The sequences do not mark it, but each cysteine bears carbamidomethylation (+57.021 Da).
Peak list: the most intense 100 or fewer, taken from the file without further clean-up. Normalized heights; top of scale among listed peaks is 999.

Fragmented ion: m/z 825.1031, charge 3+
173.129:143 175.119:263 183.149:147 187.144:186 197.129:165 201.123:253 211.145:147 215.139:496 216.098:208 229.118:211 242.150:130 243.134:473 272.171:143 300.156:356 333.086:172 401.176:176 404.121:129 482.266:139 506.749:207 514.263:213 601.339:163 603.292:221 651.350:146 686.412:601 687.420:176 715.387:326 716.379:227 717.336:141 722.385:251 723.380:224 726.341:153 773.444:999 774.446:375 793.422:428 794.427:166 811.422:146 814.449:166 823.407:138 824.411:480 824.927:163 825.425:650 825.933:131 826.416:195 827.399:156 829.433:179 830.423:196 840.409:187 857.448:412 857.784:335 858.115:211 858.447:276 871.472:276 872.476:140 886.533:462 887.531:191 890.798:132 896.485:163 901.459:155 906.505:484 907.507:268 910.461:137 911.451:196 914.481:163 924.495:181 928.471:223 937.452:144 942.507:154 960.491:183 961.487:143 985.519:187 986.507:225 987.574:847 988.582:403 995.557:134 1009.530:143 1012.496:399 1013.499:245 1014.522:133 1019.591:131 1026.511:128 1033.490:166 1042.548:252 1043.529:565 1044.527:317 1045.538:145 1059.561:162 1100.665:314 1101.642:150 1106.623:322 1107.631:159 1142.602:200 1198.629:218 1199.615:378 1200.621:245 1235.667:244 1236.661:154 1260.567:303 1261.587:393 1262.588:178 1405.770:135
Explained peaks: [(216.098, "b2"), (242.150, "int. LAG"), (333.086, "int. GCD"), (401.176, "b4"), (514.263, "b5"), (686.412, "y6"), (687.420, "y6 M+1"), (726.341, "b7-H2O"), (773.444, "y7"), (774.446, "y7 M+1"), (840.409, "b8-NH3"), (857.448, "b8"), (858.447, "b8 M+1"), (886.533, "y8"), (887.531, "y8 M+1"), (910.461, "b9-H2O"), (911.451, "b9-NH3"), (928.471, "b9"), (985.519, "b10"), (987.574, "y9"), (988.582, "y9 M+1"), (1100.665, "y10"), (1260.567, "b12")]
Shortlist:
  NTGQITELAGCDLLTISPSLLEK, firm, 99%
Modifications: only the fixed ones; Theoretical neutral mass: 2472.2782 Da; Intensity explained: 30%; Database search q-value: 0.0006; Order not shown by the fragments: N1-T2, G3-Q4, T6-L8, C11-D12, P18-K23
Another precursor seems to contribute: ELVTGTVEIFAIGVGNGVNQANLR (3+), giving y1 175.119, b2 243.134, y6 715.387, b8 829.433, y10 1042.548, y12 1198.629

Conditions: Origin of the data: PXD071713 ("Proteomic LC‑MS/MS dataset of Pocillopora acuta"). The sample was sourced from Pocillopora acuta. Conditions of this sample: material: whole larvae (pool of 10); time: stage 4 settler. The protein sample was treated with trypsin for digestion. Instrument: Q Exactive HF (fragmentation by HCD).